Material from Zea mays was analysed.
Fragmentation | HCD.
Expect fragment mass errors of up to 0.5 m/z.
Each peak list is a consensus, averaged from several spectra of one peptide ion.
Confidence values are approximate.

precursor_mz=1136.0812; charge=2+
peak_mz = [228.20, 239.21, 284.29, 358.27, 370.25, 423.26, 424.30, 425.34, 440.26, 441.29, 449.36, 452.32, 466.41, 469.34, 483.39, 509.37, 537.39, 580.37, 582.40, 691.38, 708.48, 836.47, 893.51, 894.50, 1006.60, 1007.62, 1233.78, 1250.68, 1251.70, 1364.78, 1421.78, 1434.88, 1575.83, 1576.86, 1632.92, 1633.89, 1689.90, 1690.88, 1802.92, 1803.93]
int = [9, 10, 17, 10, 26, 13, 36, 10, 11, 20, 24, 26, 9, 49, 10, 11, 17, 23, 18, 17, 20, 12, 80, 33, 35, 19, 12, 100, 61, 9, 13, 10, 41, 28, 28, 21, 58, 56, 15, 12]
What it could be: {"IGQVAIGGPGGNPFLGQQMSSQK": "98%"}
Modifications: none | Calculated monoisotopic mass: 2270.1478 Da | Matched intensity: 82% | Cleavages seen: 13 of 22 | Order taken from the database: I1-A5, P9-G10, P13-F14, S20-K23
Assignments: a4 at 370.25; a5 at 441.29; y4 at 449.36; b5-17 at 452.32; b5 at 469.34; y5 at 580.37; b6 at 582.40; y6-17 at 691.38; y6 at 708.48; y7 at 836.47; y8 at 893.51; y8+i at 894.50; y9 at 1006.60; y9+i at 1007.62; y11 at 1250.68; y11+i at 1251.70; y12 at 1364.78; y13 at 1421.78; y15 at 1575.83; y15+i at 1576.86; y16 at 1632.92; y16+i at 1633.89; y17 at 1689.90; y17+i at 1690.88; y18 at 1802.92; y18+i at 1803.93